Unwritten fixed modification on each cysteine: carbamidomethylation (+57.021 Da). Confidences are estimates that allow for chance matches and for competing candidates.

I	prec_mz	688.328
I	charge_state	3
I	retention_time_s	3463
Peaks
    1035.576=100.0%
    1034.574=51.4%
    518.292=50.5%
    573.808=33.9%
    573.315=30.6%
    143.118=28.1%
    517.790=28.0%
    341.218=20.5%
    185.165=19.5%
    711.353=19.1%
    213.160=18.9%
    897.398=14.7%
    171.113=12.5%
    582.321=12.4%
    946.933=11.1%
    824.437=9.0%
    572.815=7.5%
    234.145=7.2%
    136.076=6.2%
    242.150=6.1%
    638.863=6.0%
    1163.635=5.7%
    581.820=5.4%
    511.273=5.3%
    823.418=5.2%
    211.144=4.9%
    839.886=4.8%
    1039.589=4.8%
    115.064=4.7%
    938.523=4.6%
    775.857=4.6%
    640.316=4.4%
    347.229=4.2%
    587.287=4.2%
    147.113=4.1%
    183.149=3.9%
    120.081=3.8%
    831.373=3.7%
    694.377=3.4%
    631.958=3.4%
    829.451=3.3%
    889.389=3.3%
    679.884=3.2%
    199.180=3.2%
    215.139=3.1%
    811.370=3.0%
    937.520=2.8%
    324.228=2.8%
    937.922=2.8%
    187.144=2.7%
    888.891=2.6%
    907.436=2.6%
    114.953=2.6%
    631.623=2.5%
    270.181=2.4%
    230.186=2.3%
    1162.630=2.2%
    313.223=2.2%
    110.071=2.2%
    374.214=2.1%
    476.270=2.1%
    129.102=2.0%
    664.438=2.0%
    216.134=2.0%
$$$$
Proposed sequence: unidentified
Neutral mass: 2061.962 Da

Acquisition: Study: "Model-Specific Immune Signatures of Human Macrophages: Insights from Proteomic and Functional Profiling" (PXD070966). Organism(s): Homo sapiens. Sample details: material: PBMC-derived macrophages; treatment: IFN-gamma; dose: 10 ng/mL; time: 48 h; medium: RPMI-1640 with 5% human serum and M-CSF. Enzyme: trypsin. Run on Orbitrap Exploris 480, fragmented with HCD.